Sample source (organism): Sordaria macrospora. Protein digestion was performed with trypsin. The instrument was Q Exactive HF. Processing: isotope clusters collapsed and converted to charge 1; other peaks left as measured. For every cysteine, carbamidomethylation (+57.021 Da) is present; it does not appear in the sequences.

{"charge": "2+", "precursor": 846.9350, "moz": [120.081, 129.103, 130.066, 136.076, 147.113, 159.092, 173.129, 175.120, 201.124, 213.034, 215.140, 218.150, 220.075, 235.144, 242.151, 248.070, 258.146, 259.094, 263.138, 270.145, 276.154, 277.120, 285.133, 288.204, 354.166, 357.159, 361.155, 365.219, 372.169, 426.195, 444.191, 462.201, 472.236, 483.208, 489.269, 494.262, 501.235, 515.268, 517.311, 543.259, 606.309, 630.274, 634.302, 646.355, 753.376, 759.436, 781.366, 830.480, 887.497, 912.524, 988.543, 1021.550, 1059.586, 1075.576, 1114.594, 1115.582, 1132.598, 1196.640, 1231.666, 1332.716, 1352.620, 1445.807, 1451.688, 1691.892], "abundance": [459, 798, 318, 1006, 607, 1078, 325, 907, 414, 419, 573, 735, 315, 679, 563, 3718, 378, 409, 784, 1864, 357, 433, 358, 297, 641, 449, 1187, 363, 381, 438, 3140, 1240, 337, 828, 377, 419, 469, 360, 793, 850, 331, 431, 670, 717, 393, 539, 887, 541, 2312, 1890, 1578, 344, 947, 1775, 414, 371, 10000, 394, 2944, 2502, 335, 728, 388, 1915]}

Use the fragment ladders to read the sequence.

The precursor m/z of 846.9350 at charge 2+ translates to a neutral mass of 1691.855 Da.

Starting from water plus a proton (19.018), the y series reads from the C-terminus:
y1 175.120: +156.102 = R
y2 288.204: +113.084 = L/I
y4 517.311: +229.107 = a gap that could be Q + T
y5 646.355: +129.044 = E
y6 759.436: +113.081 = L/I
y7 830.480: +71.044 = A
y8 887.497: +57.017 = G
y9 988.543: +101.046 = T
y10 1075.576: +87.033 = S
y11 1132.598: +57.022 = G
y12 1231.666: +99.068 = V
y13 1332.716: +101.050 = T
y14 1445.807: +113.091 = L/I
How far from the last y ion to MH+? 247.06 = a gap that could be C(+57.02) + S

Here is the b series, read from the N-terminus and starting from a proton (1.007):
b2 248.070: +247.063 = a gap that could be C(+57.02) + S
b3 361.155: +113.085 = L/I
b4 462.201: +101.046 = T

What the steps support is <gap 247.063>LTVGSTGALE<gap 229.107>LR; they leave the rest open. L is written for L/I.

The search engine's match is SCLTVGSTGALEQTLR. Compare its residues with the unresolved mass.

Gap 247.063 -> SC[Carbamidomethyl] (247.063)
Gap 229.107 -> QT (229.106)
Its calculated mass is 1691.851 Da, and the precursor gives 1691.855.

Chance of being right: 99%
Peak labels: 173.129 -> internal TV-CO | 175.120 -> y1 | 201.124 -> internal TV | 215.140 -> internal LT | 220.075 -> a2 | 242.151 -> internal GAL | 248.070 -> b2 | 258.146 -> internal TVG | 288.204 -> y2 | 361.155 -> b3 | 444.191 -> b4-H2O | 462.201 -> b4 | 517.311 -> y4 | 543.259 -> b5-H2O | 646.355 -> y5 | 759.436 -> y6 | 830.480 -> y7 | 887.497 -> y8 | 988.543 -> y9 | 1075.576 -> y10 | 1114.594 -> y11-H2O | 1115.582 -> y11-NH3 | 1132.598 -> y11 | 1231.666 -> y12 | 1332.716 -> y13 | 1445.807 -> y14